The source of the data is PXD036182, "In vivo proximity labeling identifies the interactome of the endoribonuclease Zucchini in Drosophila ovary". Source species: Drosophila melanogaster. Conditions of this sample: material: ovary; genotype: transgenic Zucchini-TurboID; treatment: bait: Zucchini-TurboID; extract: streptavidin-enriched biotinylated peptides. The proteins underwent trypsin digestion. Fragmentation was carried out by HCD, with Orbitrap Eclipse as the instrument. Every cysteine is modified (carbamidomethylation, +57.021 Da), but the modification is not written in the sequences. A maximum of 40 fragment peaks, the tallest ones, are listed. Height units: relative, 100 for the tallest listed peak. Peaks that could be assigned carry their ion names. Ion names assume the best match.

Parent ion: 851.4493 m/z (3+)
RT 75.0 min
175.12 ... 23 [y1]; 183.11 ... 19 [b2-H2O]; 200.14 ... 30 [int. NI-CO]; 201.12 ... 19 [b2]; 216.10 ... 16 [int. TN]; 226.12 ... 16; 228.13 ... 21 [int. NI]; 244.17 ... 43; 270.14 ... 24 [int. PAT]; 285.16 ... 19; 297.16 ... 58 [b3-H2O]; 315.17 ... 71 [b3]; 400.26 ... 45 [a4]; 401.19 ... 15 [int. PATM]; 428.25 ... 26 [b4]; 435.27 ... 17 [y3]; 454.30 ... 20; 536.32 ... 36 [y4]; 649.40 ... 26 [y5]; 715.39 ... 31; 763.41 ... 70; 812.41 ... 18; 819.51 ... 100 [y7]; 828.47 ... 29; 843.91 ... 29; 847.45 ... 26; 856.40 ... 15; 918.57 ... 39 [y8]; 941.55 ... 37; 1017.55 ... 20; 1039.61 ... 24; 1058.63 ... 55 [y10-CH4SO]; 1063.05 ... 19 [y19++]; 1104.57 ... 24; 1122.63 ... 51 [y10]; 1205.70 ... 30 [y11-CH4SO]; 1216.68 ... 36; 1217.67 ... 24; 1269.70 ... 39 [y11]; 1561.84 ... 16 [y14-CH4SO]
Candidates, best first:
1. VTNIPATMVNNQFGM(ox)VGLLTFIR [99%]
PTMs: oxidation on M15
Formula: C114H186N30O32S2
Theoretical neutral mass: 2551.3291 Da
Share of listed intensity explained: 62%
Bond coverage: 11 of 22
From protein: Regulator of gene activity (Rga, Q94547)
Measured neutral mass: 2551.326 Da
Residues the ladder does not order: V1-T2, P5-Q12, G14-M15, G17-L18, F21-I22